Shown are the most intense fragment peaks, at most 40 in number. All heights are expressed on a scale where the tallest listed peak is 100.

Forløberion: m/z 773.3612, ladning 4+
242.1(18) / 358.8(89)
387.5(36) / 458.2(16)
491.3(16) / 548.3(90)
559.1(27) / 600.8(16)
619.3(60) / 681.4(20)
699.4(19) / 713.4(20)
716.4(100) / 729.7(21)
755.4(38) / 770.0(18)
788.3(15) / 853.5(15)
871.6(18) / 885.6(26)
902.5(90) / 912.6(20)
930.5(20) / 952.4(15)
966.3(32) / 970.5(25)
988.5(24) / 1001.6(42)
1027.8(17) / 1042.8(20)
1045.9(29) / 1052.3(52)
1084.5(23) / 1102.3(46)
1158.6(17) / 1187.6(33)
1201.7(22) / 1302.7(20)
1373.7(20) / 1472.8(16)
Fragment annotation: {"y4": 491.3, "y5 +G": 548.3, "y6 +A": 619.3, "y7 +P": 716.4, "y7^2": 358.8, "y8^2 +G": 387.5, "y9 +E": 902.5, "y10 +V": 1001.6, "y18^2": 966.3, "y20^2 +TA": 1052.3, "y23^2 +ATV": 1187.6, "b9": 788.3, "b21^2": 1045.9, "y8-H2O": 755.4, "b11-H2O": 970.5, "b8-H2O or y7-NH3": 699.4, "b11 or b20^2": 988.5}
Suggested sequence: GTTAGDDVATVTASFEHDLSNVEGPAGTTNR
Match probability: 90%
Runners-up: none
Chemical formula: C127H200N38O52 | Monoisotopic mass: 3089.4174 Da | Explained intensity: 63%

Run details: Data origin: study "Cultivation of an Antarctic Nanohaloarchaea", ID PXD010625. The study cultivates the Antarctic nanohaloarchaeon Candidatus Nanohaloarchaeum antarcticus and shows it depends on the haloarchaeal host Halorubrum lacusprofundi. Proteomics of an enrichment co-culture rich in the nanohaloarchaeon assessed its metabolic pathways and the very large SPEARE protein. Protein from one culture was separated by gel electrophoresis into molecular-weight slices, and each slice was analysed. The sample: run type: fraction series; organism: Candidatus Nanohaloarchaeum antarcticus with Halorubrum lacusprofundi (enrichment co-culture); material: cells (whole cell protein extract); extract: SDS-PAGE gel slice, in-gel trypsin digest; fraction: gel slice 175-315 kDa. The sample was digested using trypsin. Instrument for these spectra: Orbitrap Fusion Lumos. Fragments were measured at unit resolution, so match them within 0.5 m/z.